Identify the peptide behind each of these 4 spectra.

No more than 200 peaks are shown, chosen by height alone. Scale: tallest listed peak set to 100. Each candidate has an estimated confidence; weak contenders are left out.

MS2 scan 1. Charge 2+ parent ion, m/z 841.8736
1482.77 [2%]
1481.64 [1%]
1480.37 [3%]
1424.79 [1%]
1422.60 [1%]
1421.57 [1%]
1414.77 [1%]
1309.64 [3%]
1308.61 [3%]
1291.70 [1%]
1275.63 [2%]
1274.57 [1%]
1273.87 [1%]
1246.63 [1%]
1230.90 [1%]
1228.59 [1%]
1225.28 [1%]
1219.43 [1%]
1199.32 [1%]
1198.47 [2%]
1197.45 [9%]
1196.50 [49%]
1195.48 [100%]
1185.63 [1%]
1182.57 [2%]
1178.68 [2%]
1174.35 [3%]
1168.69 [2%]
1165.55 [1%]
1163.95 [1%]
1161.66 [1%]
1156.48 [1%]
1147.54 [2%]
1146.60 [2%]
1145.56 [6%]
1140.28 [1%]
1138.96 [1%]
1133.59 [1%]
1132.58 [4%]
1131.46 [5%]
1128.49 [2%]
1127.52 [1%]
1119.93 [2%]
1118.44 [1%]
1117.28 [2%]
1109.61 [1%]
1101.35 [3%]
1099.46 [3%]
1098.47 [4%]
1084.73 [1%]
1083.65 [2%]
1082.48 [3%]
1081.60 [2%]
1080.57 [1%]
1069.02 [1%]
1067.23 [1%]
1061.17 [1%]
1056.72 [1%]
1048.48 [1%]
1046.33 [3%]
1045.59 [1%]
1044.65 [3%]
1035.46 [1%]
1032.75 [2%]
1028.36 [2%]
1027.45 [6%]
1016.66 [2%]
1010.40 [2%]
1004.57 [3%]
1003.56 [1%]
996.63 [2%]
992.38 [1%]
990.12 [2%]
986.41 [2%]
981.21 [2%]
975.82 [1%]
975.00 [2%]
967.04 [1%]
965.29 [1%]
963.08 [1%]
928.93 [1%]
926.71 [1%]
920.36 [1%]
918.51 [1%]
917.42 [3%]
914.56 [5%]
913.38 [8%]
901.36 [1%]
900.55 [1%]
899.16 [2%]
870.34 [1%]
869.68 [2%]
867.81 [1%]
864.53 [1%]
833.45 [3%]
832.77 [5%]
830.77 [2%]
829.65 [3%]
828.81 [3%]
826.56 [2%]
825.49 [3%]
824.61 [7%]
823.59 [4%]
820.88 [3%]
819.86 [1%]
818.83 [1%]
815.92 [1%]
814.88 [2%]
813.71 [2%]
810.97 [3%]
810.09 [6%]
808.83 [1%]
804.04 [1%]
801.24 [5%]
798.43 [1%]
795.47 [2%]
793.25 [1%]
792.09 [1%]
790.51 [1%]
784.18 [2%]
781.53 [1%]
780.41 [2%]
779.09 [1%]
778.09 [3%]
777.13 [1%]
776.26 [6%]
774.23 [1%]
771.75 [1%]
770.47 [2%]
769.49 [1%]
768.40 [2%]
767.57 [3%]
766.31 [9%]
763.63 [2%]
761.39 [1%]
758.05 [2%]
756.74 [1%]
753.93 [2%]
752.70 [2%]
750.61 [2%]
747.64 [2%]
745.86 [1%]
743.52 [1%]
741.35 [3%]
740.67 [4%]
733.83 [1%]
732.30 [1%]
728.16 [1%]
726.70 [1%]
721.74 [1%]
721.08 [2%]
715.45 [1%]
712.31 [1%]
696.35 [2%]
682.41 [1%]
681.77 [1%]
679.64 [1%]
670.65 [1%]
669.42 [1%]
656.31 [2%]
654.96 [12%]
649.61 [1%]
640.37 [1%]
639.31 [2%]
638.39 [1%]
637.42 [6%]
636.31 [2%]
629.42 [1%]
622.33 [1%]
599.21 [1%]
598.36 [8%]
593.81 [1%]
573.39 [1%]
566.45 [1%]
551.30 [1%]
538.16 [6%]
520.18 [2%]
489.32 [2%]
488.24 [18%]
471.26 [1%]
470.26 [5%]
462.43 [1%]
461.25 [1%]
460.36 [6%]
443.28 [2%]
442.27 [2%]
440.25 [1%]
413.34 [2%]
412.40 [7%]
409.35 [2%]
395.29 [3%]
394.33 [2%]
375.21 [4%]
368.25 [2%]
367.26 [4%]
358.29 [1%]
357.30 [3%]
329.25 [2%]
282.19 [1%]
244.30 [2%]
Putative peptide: MAGDLPANFEVEM[+15.9949]DK
Probability correct: 99%
Elemental formula: C71H111N17O26S2 | Theoretical neutral mass: 1681.7328 Da | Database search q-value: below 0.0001
What each peak is: 375.21 -> b4, 470.26 -> b5-H2O, 471.26 -> b5-H2O isotope, 488.24 -> b5, 489.32 -> b5 isotope, 520.18 -> y4-H2O, 538.16 -> y4, 598.36 -> y10 2+, 637.42 -> y5, 638.39 -> y5 isotope, 654.96 -> y11 2+, 766.31 -> y6, 770.47 -> b8, 913.38 -> y7, 914.56 -> y7 isotope, 917.42 -> b9, 918.51 -> b9 isotope, 1027.45 -> y8, 1028.36 -> y8 isotope, 1046.33 -> b10, 1098.47 -> y9, 1099.46 -> y9 isotope, 1145.56 -> b11, 1146.60 -> b11 isotope, 1195.48 -> y10, 1196.50 -> y10 isotope, 1308.61 -> y11, 1309.64 -> y11 isotope

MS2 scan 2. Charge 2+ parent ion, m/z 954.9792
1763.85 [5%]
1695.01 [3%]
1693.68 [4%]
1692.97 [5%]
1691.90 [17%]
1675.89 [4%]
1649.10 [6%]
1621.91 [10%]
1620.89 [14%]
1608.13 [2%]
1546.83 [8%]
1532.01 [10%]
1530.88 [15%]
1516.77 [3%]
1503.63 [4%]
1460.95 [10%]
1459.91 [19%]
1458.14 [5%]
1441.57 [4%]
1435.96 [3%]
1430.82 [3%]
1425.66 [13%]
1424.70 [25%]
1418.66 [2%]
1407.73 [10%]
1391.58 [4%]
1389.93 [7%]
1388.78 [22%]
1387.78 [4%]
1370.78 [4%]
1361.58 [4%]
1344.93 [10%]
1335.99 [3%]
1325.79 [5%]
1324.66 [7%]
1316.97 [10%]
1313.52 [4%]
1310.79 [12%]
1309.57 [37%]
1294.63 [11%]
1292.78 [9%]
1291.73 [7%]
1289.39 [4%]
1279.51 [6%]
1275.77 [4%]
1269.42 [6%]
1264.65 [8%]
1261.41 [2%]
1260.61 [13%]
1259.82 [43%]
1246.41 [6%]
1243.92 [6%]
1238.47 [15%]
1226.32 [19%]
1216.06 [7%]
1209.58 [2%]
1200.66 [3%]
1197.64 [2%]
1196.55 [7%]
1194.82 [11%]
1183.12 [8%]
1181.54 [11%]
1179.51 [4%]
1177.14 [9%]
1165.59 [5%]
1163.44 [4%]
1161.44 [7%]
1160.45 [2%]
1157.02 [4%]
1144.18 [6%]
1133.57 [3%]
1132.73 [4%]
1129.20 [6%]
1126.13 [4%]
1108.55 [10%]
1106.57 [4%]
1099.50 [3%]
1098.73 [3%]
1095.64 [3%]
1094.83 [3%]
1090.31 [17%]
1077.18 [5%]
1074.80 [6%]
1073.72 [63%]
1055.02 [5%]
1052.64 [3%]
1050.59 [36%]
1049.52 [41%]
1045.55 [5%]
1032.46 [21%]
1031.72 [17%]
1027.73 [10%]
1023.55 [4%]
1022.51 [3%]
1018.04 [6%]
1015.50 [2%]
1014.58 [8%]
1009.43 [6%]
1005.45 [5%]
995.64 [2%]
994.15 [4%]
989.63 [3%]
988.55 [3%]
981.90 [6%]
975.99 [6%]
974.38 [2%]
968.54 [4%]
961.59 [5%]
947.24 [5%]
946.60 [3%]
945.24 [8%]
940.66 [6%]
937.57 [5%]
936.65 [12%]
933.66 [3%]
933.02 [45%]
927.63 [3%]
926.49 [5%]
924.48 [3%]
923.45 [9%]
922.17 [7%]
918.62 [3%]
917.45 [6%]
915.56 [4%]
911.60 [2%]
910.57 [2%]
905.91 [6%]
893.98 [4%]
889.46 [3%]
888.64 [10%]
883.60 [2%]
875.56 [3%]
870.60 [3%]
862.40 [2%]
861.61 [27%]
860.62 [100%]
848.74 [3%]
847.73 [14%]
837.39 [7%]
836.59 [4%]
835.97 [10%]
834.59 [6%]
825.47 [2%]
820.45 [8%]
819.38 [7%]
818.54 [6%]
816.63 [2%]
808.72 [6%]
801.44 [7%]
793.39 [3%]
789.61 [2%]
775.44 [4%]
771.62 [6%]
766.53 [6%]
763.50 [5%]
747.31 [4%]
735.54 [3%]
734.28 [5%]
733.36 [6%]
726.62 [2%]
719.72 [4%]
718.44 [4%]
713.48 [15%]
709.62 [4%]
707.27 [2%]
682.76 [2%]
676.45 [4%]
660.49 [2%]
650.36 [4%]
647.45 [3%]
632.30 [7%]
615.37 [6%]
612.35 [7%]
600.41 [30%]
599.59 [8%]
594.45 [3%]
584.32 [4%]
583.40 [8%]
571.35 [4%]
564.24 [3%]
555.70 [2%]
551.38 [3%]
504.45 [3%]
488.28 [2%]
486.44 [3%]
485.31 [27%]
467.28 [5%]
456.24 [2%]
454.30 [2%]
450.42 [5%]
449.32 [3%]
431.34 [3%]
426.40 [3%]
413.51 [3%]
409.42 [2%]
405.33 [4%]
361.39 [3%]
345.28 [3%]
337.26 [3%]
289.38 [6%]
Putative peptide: TNYAAEWNVFIDPVAAK
Probability correct: 99%
Elemental formula: C89H129N21O26 | Theoretical neutral mass: 1907.9418 Da | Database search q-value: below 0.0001
What each peak is: 485.31 -> y5, 486.44 -> y5 isotope, 583.40 -> y6-NH3, 600.41 -> y6, 632.30 -> b6-H2O, 650.36 -> b6, 713.48 -> y7, 819.38 -> b7-NH3, 847.73 -> y15 2+, 860.62 -> y8, 861.61 -> y8 isotope, 1032.46 -> b9-NH3, 1049.52 -> b9, 1073.72 -> y10, 1074.80 -> y10 isotope, 1196.55 -> b10, 1197.64 -> b10 isotope, 1259.82 -> y11, 1291.73 -> b11-H2O, 1309.57 -> b11, 1370.78 -> y12-H2O, 1388.78 -> y12, 1389.93 -> y12 isotope, 1407.73 -> b12-NH3, 1424.70 -> b12, 1425.66 -> b12 isotope, 1459.91 -> y13, 1460.95 -> y13 isotope, 1530.88 -> y14, 1532.01 -> y14 isotope, 1620.89 -> b14, 1621.91 -> b14 isotope, 1675.89 -> y15-H2O, 1691.90 -> b15, 1692.97 -> b15 isotope

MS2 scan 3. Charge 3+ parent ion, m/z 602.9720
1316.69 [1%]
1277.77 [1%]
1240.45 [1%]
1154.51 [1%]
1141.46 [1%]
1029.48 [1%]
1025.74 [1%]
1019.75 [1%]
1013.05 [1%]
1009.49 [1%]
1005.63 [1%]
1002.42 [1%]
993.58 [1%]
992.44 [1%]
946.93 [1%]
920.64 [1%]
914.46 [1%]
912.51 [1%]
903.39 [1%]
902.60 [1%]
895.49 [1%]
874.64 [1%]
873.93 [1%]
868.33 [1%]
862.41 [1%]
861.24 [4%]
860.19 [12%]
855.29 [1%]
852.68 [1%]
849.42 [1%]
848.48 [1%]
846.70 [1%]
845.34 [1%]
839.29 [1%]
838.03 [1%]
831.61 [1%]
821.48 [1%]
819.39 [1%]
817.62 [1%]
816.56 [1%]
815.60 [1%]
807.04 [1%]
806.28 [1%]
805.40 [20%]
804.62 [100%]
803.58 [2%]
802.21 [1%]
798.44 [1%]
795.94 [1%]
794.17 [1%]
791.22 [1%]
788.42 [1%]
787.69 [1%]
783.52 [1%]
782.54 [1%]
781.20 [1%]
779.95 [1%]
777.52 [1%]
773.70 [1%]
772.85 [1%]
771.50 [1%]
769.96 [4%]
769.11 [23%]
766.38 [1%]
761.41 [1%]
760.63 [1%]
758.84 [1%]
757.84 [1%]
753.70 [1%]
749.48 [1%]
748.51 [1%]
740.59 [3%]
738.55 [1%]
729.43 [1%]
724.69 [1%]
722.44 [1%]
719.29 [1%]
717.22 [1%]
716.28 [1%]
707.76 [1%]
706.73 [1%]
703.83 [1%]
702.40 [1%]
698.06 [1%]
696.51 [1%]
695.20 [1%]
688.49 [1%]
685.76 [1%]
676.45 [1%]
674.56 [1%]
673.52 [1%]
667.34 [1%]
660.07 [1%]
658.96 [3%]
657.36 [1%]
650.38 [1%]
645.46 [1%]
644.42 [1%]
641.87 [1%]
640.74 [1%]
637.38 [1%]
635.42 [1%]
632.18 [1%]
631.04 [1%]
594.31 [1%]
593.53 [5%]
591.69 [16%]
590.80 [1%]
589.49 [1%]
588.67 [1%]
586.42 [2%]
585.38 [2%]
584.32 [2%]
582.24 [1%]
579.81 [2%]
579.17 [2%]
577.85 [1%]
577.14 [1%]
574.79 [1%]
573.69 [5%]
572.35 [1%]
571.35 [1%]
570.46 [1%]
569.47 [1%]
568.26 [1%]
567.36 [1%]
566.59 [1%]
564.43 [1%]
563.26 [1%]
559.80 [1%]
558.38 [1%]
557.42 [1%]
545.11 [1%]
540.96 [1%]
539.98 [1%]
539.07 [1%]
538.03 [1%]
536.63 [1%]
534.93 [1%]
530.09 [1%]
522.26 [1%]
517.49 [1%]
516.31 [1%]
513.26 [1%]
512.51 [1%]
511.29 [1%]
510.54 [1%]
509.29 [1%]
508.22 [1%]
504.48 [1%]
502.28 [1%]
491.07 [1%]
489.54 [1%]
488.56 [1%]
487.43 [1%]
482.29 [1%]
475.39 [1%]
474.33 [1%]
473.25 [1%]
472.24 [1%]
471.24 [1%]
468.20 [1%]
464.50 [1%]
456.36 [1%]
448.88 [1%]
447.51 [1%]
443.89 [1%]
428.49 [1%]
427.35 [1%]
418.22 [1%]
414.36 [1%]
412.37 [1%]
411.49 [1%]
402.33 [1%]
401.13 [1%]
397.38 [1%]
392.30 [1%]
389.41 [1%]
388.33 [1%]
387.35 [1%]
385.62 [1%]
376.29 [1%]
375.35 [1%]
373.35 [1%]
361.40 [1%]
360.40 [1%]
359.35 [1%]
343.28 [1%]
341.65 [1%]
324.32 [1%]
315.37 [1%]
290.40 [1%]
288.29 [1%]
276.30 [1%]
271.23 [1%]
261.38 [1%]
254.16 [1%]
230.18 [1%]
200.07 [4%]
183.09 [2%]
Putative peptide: AQAGYYEIESQVAHLK
Probability correct: 90%
Elemental formula: C81H123N21O26 | Theoretical neutral mass: 1805.8948 Da | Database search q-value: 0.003
What each peak is: 200.07 -> b2, 658.96 -> y11 2+, 740.59 -> y12 2+, 769.11 -> y13 2+, 804.62 -> y14 2+, 860.19 -> y15-NH3 2+

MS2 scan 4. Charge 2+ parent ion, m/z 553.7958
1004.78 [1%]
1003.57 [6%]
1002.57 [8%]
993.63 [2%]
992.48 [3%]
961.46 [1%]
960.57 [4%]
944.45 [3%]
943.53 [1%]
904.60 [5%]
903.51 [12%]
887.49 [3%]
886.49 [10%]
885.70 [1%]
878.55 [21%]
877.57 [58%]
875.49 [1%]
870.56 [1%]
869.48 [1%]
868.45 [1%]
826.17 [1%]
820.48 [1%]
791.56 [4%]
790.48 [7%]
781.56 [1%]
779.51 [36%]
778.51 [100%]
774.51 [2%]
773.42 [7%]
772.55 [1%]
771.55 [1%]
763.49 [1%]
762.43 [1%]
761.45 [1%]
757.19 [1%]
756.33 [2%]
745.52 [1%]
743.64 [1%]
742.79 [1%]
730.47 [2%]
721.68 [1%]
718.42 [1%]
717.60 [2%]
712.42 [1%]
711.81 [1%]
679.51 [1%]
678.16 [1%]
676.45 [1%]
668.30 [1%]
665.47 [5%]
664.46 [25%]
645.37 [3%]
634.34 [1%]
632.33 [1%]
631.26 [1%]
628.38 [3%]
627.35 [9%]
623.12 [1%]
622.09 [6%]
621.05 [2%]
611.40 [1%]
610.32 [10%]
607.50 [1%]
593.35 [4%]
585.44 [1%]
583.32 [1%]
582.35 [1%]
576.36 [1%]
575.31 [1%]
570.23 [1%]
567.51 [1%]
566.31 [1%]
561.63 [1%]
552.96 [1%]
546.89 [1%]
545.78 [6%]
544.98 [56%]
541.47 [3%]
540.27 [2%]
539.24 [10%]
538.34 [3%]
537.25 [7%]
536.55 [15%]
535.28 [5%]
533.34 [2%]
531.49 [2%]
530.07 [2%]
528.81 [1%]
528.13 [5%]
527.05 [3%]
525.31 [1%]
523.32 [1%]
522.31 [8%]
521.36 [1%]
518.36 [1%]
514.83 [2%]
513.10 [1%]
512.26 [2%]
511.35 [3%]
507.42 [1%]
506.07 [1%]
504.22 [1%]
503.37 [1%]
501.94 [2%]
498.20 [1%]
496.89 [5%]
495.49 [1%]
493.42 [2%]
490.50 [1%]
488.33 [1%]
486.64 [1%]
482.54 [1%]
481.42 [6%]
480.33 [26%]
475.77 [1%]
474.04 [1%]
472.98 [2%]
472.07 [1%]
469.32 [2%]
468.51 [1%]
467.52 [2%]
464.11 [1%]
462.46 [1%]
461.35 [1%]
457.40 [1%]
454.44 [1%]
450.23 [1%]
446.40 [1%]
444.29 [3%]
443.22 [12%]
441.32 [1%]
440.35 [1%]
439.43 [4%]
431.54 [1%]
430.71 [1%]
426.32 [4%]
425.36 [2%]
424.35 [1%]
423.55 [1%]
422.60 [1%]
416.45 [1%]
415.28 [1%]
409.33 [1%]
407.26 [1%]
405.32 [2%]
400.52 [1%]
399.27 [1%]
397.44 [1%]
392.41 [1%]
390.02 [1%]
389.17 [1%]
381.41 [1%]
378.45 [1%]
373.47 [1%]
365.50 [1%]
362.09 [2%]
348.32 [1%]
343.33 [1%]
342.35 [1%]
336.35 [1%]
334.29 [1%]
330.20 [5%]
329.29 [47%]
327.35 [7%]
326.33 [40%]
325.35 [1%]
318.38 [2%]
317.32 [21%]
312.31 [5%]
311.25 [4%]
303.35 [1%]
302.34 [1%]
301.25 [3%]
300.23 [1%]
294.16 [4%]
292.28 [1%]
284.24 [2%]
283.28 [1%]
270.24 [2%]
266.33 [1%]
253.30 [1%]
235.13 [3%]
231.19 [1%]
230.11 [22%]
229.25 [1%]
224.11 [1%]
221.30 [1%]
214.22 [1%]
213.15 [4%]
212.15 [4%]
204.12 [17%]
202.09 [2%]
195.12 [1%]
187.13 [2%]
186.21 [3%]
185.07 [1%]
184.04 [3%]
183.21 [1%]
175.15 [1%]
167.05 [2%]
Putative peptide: NDVNIAYIGK
Probability correct: 99%
Elemental formula: C49H79N13O16 | Theoretical neutral mass: 1105.5768 Da | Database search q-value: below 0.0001
What each peak is: 186.21 -> y2-H2O, 202.09 -> a2, 204.12 -> y2, 212.15 -> b2-H2O, 230.11 -> b2, 301.25 -> a3, 311.25 -> b3-H2O, 317.32 -> y3, 329.29 -> b3, 443.22 -> b4, 444.29 -> b4 isotope, 480.33 -> y4, 481.42 -> y4 isotope, 533.34 -> y5-H2O, 539.24 -> b5-NH3, 540.27 -> b5-NH3 isotope, 544.98 -> parent-H2O 2+, 610.32 -> b6-NH3, 611.40 -> b6-NH3 isotope, 627.35 -> b6, 628.38 -> b6 isotope, 664.46 -> y6, 665.47 -> y6 isotope, 773.42 -> b7-NH3, 774.51 -> b7-NH3 isotope, 778.51 -> y7, 779.51 -> y7 isotope, 790.48 -> b7, 791.56 -> b7 isotope, 877.57 -> y8, 878.55 -> y8 isotope, 886.49 -> b8-NH3, 887.49 -> b8-NH3 isotope, 903.51 -> b8, 904.60 -> b8 isotope, 960.57 -> b9, 961.46 -> b9 isotope

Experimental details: Species in the dataset: Bathymodiolus thermophilus and Bathymodiolus azoricus. The sample: material: gill tissue. Proteins were digested with trypsin. Fragment masses are of low resolution, good to about 0.5 m/z.